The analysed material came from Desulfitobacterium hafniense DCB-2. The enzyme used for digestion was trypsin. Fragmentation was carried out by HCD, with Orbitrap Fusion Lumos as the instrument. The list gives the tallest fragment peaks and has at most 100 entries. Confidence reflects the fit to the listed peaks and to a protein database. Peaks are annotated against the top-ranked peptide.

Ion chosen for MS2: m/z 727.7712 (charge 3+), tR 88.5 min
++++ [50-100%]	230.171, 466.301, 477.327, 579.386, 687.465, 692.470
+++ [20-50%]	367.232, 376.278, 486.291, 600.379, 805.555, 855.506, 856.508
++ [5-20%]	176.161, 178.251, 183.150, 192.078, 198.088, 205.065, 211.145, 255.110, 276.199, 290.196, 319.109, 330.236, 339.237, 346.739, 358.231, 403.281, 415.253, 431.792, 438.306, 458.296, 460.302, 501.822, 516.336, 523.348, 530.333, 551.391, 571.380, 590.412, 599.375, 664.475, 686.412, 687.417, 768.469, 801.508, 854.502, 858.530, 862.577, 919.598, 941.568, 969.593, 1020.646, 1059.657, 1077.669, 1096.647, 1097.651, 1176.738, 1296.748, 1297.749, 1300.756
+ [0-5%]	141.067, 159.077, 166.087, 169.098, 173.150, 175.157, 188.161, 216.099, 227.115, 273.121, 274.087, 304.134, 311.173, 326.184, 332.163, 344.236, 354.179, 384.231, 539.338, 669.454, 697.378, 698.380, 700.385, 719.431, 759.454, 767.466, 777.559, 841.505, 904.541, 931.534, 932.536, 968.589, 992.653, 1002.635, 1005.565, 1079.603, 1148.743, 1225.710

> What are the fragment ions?
141.067 is internal-GT-18, 159.077 is internal-GT, 183.150 is internal-PI-28, 198.088 is internal-GGT-18, 205.065 is internal-M[+15.9949]G, 211.145 is internal-PI, 216.099 is internal-GGT, 230.171 is tag ion, 273.121 is internal-GGTG, 290.196 is b3^2, 304.134 is internal-GVM[+15.9949], 319.109 is internal-M[+15.9949]GN, 339.237 is a1, 344.236 is y4^2, 346.739 is b4^2, 367.232 is b1, 376.278 is y1, 403.281 is b5^2, 431.792 is b6^2, 438.306 is a2, 460.302 is b7^2, 466.301 is b2, 477.327 is y2, 501.822 is b8-18^2, 530.333 is b9-18^2, 539.338 is b9^2, 551.391 is a3, 579.386 is b3, 590.412 is y3, 664.475 is a4, 669.454 is y4-18, 687.465 is y4, 692.470 is b4, 777.559 is a5, 801.508 is y5, 805.555 is b5, 841.505 is y6-17, 858.530 is y6, 862.577 is b6, 919.598 is b7, 941.568 is y7-64, 992.653 is a8, 1002.635 is b8-18, 1005.565 is y7, 1020.646 is b8, 1059.657 is b9-18, 1077.669 is b9, 1097.651 is y9-64, 1148.743 is a10, 1176.738 is b10

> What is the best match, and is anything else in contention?
[+229.1629]-HVILLGGTGVM[+15.9949]GNPITK[+229.1629]
Chance of being right: 99%
Not ruled out: nothing close

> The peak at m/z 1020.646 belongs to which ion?
m/z 1020.646 represents b8, namely the first 8 residues (HVILLGGT), charge 1+.

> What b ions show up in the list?
b1, b2, b3, b4, b5, b6, b7, b8, b9 and b10.

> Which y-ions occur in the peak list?
y1, y2, y3, y4, y5, y6 and y7.

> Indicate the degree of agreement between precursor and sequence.
Theoretical m/z = 727.7658, thus error = +7.4 ppm.